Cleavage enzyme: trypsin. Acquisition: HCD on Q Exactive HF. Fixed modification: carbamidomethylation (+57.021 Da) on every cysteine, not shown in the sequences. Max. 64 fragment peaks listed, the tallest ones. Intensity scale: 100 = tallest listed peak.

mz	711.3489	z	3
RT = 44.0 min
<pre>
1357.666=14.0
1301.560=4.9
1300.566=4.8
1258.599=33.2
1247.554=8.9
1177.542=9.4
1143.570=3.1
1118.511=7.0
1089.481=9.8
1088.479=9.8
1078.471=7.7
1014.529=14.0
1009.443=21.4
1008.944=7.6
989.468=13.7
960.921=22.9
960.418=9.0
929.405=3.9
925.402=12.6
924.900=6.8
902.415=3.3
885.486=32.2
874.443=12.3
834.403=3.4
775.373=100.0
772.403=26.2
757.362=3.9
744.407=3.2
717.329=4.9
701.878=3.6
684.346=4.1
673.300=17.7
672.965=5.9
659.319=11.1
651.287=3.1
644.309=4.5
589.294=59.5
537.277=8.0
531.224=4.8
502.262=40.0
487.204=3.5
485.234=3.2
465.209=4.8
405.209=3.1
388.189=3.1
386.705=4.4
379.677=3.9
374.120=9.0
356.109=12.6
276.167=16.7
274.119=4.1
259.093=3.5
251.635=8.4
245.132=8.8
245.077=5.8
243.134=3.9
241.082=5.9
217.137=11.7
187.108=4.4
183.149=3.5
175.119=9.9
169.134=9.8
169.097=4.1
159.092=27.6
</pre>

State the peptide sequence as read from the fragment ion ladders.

The precursor's neutral mass is 2131.025 Da, given m/z 711.3489 and charge 3+.

y ions, from the C-terminus, starting at water plus a proton (19.018):
y1 175.119: +156.101 = R
y2 276.167: +101.048 = T
y3 405.209: +129.042 = E
y4 502.262: +97.053 = P
y5 589.294: +87.032 = S
y6 775.373: +186.079 = W
y7 874.443: +99.070 = V
y8 989.468: +115.025 = D
y9 1118.511: +129.043 = E
y10 1247.554: +129.043 = E
Final y -> MH+: 884.48 = residues not identified by this step

b ions read from the N-terminal end; the starting point is a proton (1.007):
b(n) 659.319: +658.312 = residues not identified by this step
b(n) 772.403: +113.084 = L/I
b(n) 885.486: +113.083 = L/I
b(n) 1014.529: +129.043 = E
b(n) 1143.570: +129.041 = E
b(n) 1258.599: +115.029 = D
b(n) 1357.666: +99.067 = V

Reading, N- to C-terminus: <658.312>LLEEDVWSPETR (unresolved stretches are given as masses). L stands for leucine or isoleucine, which have the same mass.

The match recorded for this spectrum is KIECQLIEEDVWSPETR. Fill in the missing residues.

Gap 658.312 -> KIEC[Carbamidomethyl]Q (658.311)
The peptide's calculated mass is 2131.026 Da.

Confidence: 0.99
Labelled peaks: 159.092 -> imm. W, 175.119 -> y1, 241.082 -> EE-H2O internal, 243.134 -> IE internal, 245.077 -> ED internal, 251.635 -> y4(2+), 259.093 -> EE internal, 274.119 -> WS internal, 276.167 -> y2, 356.109 -> EED-H2O internal, 374.120 -> EED internal, 379.677 -> y6-NH3(2+), 386.705 -> b6(2+), 388.189 -> y6(2+), 405.209 -> y3, 485.234 -> y4-NH3, 487.204 -> IEED internal, 502.262 -> y4, 531.224 -> IECQ internal, 589.294 -> y5, 659.319 -> b5, 744.407 -> a6, 757.362 -> y6-H2O, 772.403 -> b6, 775.373 -> y6, 874.443 -> y7, 885.486 -> b7, 989.468 -> y8, 1014.529 -> b8, 1118.511 -> y9, 1143.570 -> b9, 1247.554 -> y10, 1258.599 -> b10, 1357.666 -> b11